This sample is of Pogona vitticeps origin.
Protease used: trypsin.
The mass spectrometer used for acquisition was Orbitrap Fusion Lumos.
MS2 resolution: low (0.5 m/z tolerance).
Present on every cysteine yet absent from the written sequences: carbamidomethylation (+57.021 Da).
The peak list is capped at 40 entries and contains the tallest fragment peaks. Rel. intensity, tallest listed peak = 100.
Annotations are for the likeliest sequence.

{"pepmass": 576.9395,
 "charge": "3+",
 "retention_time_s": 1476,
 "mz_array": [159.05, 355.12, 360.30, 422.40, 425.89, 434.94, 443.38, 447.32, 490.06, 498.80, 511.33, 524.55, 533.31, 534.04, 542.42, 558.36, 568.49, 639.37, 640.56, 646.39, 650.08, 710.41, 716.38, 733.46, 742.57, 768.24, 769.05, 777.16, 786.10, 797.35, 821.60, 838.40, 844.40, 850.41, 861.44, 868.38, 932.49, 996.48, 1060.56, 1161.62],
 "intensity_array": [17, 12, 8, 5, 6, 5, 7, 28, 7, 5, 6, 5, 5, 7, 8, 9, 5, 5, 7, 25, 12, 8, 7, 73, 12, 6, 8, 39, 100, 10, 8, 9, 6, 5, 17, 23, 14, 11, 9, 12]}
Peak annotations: {"b2": 159.05, "y3": 360.30, "y8-H2O++": 422.40, "b9-H2O++": 425.89, "b9++": 434.94, "y4": 447.32, "b10++": 498.80, "y15+++": 524.55, "b11-H2O++": 533.31, "b11++": 542.42, "y5-NH3": 558.36, "y6": 646.39, "y12++": 650.08, "y7-NH3": 716.38, "y7": 733.46, "y14++": 742.57, "b16-H2O++": 769.05, "y15++": 786.10, "b8": 797.35, "y16++": 821.60, "y8-NH3": 844.40, "b9-H2O": 850.41, "y8": 861.44, "b9": 868.38, "y9": 932.49, "b10": 996.48, "y10": 1060.56, "y11": 1161.62}
First choice: SASGQHTQAQSAQSGQR
Confidence: 0.99
Modified residues: none
Molecular formula: C66H109N27O28
Intensity explained: 79%
Bond coverage: 12 of 16
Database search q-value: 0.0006
Protein match: Synapsin-1 (SYN1, A0A6J0TY68)
Taxon: Pogona vitticeps
Measured neutral mass: 1727.797 Da